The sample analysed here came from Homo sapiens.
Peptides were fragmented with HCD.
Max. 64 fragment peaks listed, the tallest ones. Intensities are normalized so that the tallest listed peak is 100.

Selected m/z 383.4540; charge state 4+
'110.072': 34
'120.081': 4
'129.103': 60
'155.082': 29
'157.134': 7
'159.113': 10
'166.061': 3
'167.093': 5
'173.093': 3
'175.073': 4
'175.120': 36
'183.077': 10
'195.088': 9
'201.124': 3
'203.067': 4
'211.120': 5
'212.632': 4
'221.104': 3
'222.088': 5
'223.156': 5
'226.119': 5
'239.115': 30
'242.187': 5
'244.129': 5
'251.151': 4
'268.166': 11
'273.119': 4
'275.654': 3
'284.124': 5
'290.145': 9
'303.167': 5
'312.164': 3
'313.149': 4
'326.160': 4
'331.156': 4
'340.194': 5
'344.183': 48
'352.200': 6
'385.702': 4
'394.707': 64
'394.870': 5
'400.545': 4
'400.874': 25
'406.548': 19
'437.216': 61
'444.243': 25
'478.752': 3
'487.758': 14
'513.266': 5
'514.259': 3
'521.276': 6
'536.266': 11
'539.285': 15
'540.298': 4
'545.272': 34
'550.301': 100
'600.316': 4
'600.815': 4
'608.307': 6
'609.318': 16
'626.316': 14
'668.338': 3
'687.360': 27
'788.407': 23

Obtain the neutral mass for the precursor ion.
1529.787 Da, found by subtracting 1.00728 from the m/z and multiplying the difference by 4.

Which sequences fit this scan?
EAIKDSVTHLFDR
Estimated confidence: 99%

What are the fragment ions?
110.072 imm H; 120.081 imm F; 173.093 a2; 175.073 int(DS-CO); 175.120 y1; 183.077 b2-H2O; 201.124 int(VT); 203.067 int(DS); 211.120 int(TH-CO); 212.632 b4-H2O²⁺; 221.104 int(TH-H2O); 223.156 int(HL-CO); 239.115 int(TH); 242.187 int(IK); 244.129 int(KD); 251.151 int(HL); 273.119 y2-NH3; 275.654 y4²⁺; 290.145 y2; 344.183 y5²⁺; 352.200 int(THL); 385.702 y6-H2O²⁺; 394.707 y6²⁺; 406.548 y10³⁺; 437.216 y3; 444.243 y7²⁺; 478.752 y8-H2O²⁺; 487.758 y8²⁺; 536.266 y9-H2O²⁺; 539.285 b5-H2O; 545.272 y9²⁺; 550.301 y4; 600.316 y10-H2O²⁺; 600.815 y10-H2O²⁺+i; 609.318 y10²⁺; 626.316 b6-H2O; 687.360 y5; 788.407 y6

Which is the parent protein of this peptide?
Synaptic vesicle membrane protein VAT-1 homolog-like (VAT1L, Q9HCJ6), residues 219 to 231.

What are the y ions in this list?
y1, y2, y3, y4, y5, y6, y7, y8, y9 and y10.